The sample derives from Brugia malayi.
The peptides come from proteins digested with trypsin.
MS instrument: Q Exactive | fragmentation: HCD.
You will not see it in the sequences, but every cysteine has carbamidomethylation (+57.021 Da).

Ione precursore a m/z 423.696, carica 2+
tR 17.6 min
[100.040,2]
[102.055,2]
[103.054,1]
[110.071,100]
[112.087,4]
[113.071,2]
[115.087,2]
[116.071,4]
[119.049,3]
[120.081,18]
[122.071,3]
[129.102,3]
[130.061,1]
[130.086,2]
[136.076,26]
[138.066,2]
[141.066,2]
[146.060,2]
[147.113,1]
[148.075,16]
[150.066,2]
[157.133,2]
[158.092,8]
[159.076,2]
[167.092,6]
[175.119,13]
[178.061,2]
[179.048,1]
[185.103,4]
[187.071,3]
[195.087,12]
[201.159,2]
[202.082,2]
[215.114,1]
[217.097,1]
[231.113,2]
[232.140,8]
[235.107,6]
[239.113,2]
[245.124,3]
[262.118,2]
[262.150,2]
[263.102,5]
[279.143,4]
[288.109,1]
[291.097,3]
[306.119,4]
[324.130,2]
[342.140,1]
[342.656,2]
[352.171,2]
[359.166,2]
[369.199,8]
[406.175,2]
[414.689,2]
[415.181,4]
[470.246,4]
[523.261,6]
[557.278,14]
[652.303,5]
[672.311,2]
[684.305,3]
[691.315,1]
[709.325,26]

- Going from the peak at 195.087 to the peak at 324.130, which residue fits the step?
  A difference of 129.043 is observed; it matches glutamate (E), residue mass 129.043.

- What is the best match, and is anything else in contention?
  HGEFNSR
Chance of being right: 0.99

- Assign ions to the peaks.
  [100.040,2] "?"
[102.055,2] "Imm-E"
[103.054,1] "?"
[110.071,100] "Imm-H"
[112.087,4] "Imm-R-NH3"
[113.071,2] "?"
[115.087,2] "?"
[116.071,4] "?"
[119.049,3] "?"
[120.081,18] "Imm-F"
[122.071,3] "?"
[129.102,3] "?"
[130.061,1] "?"
[130.086,2] "?"
[136.076,26] "?"
[138.066,2] "?"
[141.066,2] "?"
[146.060,2] "?"
[147.113,1] "?"
[148.075,16] "?"
[150.066,2] "?"
[157.133,2] "?"
[158.092,8] "y1-NH3+"
[159.076,2] "int. GE-CO"
[167.092,6] "a2+"
[175.119,13] "y1+"
[178.061,2] "?"
[179.048,1] "?"
[185.103,4] "?"
[187.071,3] "int. GE"
[195.087,12] "b2+"
[201.159,2] "?"
[202.082,2] "int. NS"
[215.114,1] "?"
[217.097,1] "?"
[231.113,2] "?"
[232.140,8] "?"
[235.107,6] "?"
[239.113,2] "?"
[245.124,3] "y2-NH3+"
[262.118,2] "int. FN"
[262.150,2] "y2+"
[263.102,5] "?"
[279.143,4] "?"
[288.109,1] "?"
[291.097,3] "?"
[306.119,4] "b3-H2O+"
[324.130,2] "b3+"
[342.140,1] "?"
[342.656,2] "?"
[352.171,2] "?"
[359.166,2] "y3-NH3+"
[369.199,8] "?"
[406.175,2] "?"
[414.689,2] "parent-H2O++"
[415.181,4] "parent-NH3++"
[470.246,4] "?"
[523.261,6] "y4+"
[557.278,14] "?"
[652.303,5] "y5+"
[672.311,2] "?"
[684.305,3] "?"
[691.315,1] "y6-H2O+"
[709.325,26] "y6+"

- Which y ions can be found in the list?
  y1, y2, y4, y5 and y6.

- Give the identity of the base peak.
  The ion Imm-H accounts for m/z 110.071: the immonium ion of histidine.